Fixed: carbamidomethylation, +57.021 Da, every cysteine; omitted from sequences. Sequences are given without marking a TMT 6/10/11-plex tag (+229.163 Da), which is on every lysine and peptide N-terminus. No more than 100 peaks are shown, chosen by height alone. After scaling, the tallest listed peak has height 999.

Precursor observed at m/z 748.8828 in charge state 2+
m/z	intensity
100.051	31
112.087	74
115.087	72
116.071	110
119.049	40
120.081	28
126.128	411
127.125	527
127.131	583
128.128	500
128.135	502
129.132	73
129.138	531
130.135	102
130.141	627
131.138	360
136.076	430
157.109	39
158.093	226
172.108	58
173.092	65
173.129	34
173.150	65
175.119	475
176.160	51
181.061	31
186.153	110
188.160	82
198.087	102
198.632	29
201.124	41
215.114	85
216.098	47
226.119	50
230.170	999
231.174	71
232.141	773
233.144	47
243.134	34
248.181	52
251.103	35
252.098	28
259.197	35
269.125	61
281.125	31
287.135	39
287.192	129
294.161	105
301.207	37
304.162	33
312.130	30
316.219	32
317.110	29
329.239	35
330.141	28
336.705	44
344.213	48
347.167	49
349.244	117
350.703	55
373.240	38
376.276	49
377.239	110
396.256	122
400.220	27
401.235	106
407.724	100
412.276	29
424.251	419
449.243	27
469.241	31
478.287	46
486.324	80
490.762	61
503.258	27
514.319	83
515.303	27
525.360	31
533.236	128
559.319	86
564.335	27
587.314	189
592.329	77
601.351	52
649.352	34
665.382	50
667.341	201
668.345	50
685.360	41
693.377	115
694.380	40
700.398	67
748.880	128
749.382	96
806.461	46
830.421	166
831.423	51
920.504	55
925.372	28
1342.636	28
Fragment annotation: 112.087: R-NH3 immonium, 126.128: reporter, 127.125: reporter, 127.131: reporter, 128.128: reporter, 128.135: reporter, 129.132: reporter, 129.138: reporter, 130.135: reporter, 130.141: reporter, 131.138: reporter, 136.076: Y immonium, 157.109: y1-H2O, 158.093: y1-NH3, 175.119: y1, 230.170: whole tag, 231.174: whole tag isotope, 259.197: a1, 287.135: y2-NH3, 287.192: b1, 304.162: y2, 316.219: a2, 317.110: internal SND, 344.213: b2, 373.240: a3, 400.220: y3-NH3, 401.235: b3, 486.324: a4, 514.319: b4, 601.351: b5, 667.341: y5, 668.345: y5 isotope, 748.880: prec++, 749.382: prec++ isotope, 830.421: b7, 831.423: b7 isotope
Suggested sequence: GGGISNDYSLER (confident, 99%)
Calculated mass: 1495.7470 Da | Error: +2.7 ppm | Intensity explained: 62% | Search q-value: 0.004 | Precursor neutral mass: 1495.751 Da

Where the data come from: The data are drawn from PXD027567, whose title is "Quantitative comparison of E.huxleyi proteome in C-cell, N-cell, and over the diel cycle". Species of origin: Emiliania huxleyi. Quantitative TMT proteomics of whole-cell Emiliania huxleyi proteome over a 24 hour light/dark cycle, and comparing calcifying C-cells with non-calcifying N-cells. The design samples time points across the diel cycle. The protease used was trypsin. These are HCD spectra acquired on Q Exactive HF.